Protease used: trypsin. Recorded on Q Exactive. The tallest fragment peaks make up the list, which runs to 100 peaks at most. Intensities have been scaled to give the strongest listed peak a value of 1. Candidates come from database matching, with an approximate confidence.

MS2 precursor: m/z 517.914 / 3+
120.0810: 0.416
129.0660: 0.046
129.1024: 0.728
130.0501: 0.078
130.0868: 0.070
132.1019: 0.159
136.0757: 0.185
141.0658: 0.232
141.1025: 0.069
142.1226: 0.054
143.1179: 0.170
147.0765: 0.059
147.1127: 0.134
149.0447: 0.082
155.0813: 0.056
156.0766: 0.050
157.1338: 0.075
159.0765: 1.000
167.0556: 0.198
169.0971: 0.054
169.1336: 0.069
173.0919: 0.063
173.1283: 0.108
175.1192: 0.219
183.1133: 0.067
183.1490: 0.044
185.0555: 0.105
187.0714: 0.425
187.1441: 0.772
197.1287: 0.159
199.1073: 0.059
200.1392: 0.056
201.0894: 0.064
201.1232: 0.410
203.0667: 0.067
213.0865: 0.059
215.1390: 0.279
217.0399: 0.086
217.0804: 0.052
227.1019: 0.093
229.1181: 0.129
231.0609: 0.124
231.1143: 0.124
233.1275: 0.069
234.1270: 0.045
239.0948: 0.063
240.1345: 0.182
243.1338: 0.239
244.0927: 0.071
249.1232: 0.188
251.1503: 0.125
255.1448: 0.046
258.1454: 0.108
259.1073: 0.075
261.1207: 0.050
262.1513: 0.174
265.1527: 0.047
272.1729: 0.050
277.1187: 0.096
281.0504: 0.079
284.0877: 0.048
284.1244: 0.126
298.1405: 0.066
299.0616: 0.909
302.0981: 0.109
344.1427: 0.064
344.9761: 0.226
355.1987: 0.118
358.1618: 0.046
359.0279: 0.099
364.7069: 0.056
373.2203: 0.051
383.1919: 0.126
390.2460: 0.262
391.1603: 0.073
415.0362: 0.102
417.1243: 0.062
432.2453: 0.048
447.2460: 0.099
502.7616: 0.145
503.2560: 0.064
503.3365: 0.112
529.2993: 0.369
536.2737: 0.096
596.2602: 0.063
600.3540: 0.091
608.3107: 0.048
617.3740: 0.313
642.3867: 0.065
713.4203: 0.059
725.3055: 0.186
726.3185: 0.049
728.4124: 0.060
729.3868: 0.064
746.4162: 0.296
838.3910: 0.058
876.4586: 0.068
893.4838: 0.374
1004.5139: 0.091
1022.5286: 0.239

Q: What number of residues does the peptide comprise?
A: Length: 13 residues.

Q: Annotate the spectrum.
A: y(1) at 175.1192, y(2) at 262.1513, y(3) at 390.2460, y(5) at 617.3740, y(6) at 746.4162, y(7) at 893.4838, y(7)²⁺ at 447.2460, y(8) at 1022.5286, b(2) at 187.0714, b(3) at 302.0981, b(4) at 417.1243, y(3)-NH3 at 373.2203, y(6)-H2O at 728.4124, y(6)-NH3 at 729.3868, y(6)-H2O²⁺ at 364.7069, y(7)-NH3 at 876.4586, y(8)-H2O at 1004.5139, y(8)-H2O²⁺ at 502.7616, y(8)-NH3²⁺ at 503.2560, b(3)-H2O at 284.0877, a(2) at 159.0765, int DDI at 344.1427, int DIE at 358.1618, int FEN at 391.1603, Imm-F at 120.0810

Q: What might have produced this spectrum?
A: DADDIEFENIKSR
Chance of being right: 99%

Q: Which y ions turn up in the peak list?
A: y1, y2, y3, y5, y6, y7 and y8.

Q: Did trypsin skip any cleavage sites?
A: 1 (after K11).

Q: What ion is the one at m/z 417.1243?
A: m/z 417.1243 is labelled b(4), which refers to the first 4 residues (DADD), charge 1+.

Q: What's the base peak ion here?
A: m/z 159.0765 is due to a(2), that is, the first 2 residues (DA), charge 1+, minus CO.